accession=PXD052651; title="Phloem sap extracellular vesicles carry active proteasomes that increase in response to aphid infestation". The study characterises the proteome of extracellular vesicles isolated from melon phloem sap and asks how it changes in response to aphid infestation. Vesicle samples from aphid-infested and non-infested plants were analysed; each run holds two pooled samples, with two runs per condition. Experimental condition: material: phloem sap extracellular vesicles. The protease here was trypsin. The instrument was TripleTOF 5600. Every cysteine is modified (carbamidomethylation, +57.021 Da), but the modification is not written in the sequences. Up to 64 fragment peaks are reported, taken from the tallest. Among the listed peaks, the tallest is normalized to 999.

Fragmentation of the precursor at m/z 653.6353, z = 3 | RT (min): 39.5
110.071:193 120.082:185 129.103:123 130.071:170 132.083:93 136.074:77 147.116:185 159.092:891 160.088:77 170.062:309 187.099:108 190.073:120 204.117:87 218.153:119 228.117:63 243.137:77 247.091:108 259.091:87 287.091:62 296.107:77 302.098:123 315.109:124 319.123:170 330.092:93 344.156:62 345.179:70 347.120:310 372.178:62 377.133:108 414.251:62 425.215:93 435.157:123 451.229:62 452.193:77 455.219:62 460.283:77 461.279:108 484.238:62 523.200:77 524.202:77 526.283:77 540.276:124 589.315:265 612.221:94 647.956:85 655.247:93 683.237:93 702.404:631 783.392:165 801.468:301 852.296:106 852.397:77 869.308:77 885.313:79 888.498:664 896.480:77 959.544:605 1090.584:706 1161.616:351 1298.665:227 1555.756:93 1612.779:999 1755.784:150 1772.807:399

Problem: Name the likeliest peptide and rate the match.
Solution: WCGPCHAMASVLEELAK (very strong)

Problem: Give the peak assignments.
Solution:
| m/z | ion |
|---|---|
| 218.15 | y2 |
| 460.28 | y4 |
| 589.32 | y5 |
| 702.40 | y6 |
| 801.47 | y7 |
| 888.50 | y8 |
| 959.54 | y9 |
| 1090.58 | y10 |
| 1161.62 | y11 |
| 1298.67 | y12 |
| 1555.76 | y14 |
| 1612.78 | y15 |
| 1772.81 | y16 |
| 347.12 | b2 |
| 869.31 | b7 |
| 435.16 | b7++ |
| 129.10 | y1-H2O |
| 1755.78 | y16-NH3 |
| 319.12 | a2 |
| 647.96 | p-NH3+++ |
| 259.09 | int(EE) |
| 315.11 | int(CGP) |
| 372.18 | int(LEE) |
| 110.07 | H immonium |
| 159.09 | W immonium |

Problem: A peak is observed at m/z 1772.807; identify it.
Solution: What appears at m/z 1772.807 is y16, namely the last 16 residues (CGPCHAMASVLEELAK), charge 1+.

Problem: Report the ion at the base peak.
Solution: Peak m/z 1612.779 -> y15: the last 15 residues (GPCHAMASVLEELAK), charge 1+.